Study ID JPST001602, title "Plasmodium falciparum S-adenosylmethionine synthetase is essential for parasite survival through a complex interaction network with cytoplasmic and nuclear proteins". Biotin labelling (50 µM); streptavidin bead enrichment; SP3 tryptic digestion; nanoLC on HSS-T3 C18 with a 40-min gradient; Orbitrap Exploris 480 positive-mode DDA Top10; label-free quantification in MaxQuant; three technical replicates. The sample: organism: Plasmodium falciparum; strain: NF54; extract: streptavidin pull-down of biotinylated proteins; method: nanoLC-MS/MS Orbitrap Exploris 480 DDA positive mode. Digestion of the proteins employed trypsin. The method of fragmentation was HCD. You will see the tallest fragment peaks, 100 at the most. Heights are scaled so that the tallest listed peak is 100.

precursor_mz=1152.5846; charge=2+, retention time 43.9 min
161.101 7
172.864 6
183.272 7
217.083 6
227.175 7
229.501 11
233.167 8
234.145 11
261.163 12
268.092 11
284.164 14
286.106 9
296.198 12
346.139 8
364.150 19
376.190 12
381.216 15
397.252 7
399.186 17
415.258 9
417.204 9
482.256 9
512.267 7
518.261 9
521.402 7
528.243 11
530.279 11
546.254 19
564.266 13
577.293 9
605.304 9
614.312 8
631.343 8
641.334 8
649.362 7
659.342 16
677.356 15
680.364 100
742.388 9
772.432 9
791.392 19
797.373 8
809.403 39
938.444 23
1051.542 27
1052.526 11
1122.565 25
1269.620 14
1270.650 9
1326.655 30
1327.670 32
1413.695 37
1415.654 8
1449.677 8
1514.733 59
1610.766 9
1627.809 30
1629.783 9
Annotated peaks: 234.145 -> y2 +SK; 381.216 -> y3 +F; 482.256 -> y4 +T; 680.364 -> y6 +PT; 809.403 -> y7 +E; 938.444 -> y8 +E; 1051.542 -> y9 +L; 1122.565 -> y10 +A; 1269.620 -> y11 +F; 1326.655 -> y12 +G; 1413.695 -> y13 +S; 1514.733 -> y14 +T; 1627.809 -> y15 +L; 261.163 -> b2 +LF; 376.190 -> b3 +D; 564.266 -> b5 +TS; 677.356 -> b6 +L; 791.392 -> y7-18; 1610.766 -> y15-17; 546.254 -> b5-18; 659.342 -> b6-18; 772.432 -> b7-18; 233.167 -> a2; 217.083 -> int DT; 227.175 -> int LL; 346.139 -> int FDT-18; 364.150 -> int FDT; 1327.670 -> y12 iso1
Ranked matches:
1. LFDTSLLTSGFALEEPTTFSK: firm, 99%
Modified residues: none; Monoisotopic mass: 2303.1573 Da; Precursor mass error: -1.1 ppm; Share of listed intensity explained: 69%; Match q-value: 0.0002; Observed mass: 2303.155 Da